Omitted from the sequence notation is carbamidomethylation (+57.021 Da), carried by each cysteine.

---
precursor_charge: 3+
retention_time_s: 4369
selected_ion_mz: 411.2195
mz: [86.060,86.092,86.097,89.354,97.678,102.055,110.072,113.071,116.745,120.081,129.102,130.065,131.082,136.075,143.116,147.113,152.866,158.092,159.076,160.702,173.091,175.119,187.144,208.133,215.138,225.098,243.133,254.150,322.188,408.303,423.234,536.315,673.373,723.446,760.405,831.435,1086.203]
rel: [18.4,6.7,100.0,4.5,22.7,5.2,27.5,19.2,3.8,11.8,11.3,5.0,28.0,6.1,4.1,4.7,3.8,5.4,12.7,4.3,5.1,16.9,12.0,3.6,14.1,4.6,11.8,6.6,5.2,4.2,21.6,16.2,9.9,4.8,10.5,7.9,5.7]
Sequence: GTLEASHLTFR 99%
Calculated monoisotopic mass: 1230.6357 Da; Precursor mass error: +0.8 ppm; Intensity explained: 70%; Cleavages seen: 8 of 10; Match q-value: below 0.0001; Organism: Leishmania tarentolae; Observed mass: 1230.637 Da; Order not shown by the fragments: G1-T2, L3-E4
Labelled peaks: 175.119 y1, 322.188 y2, 423.234 y3, 536.315 y4, 673.373 y5, 760.405 y6, 831.435 y7, 159.076 b2, 158.092 y1-NH3, 254.150 b3-H2O, 131.082 a2, 187.144 internal-TL-CO, 215.138 internal-TL, 225.098 internal-SH, 243.133 internal-LE, 86.097 L/I immonium, 102.055 E immonium, 110.072 H immonium, 120.081 F immonium

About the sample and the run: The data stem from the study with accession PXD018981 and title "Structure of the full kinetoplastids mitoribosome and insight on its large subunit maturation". The study's record names Leishmania tarentolae and Trypanosoma cruzi cruzi. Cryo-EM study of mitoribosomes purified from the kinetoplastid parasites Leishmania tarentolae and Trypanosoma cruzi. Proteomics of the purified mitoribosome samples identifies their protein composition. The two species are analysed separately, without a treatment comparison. Protein digestion was performed with trypsin. Instrument: Q Exactive, HCD.